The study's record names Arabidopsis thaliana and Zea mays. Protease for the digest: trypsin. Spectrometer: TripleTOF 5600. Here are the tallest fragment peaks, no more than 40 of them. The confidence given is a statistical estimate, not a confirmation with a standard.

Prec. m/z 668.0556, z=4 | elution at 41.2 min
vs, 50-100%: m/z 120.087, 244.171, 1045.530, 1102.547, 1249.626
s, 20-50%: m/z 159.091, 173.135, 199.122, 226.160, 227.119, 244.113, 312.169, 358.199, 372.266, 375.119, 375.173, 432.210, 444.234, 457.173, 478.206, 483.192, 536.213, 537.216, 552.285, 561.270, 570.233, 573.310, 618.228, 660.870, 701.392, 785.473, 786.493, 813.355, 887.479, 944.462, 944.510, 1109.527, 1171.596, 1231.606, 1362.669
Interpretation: SLGWGSDDGSEESIFGTGDADDVKPK (prob. 0.90)
Molecular formula: C113H169N29O46; Calculated mass: 2668.1776 Da; Precursor mass error: +5.9 ppm; Bonds covered: 10 of 25; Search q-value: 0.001
Fragment ions: 159.091 [immonium W]; 173.135 [a(2)]; 226.160 [y(2)-H2O]; 244.113 [internal GW]; 244.171 [y(2)]; 372.266 [y(3)]; 375.119 [internal GSDD]; 444.234 [b(4)]; 701.392 [y(6)]; 887.479 [y(8)]; 944.462 [y(9)]; 1045.530 [y(10)]; 1102.547 [y(11)]; 1231.606 [y(12)-H2O]; 1249.626 [y(12)]; 1362.669 [y(13)]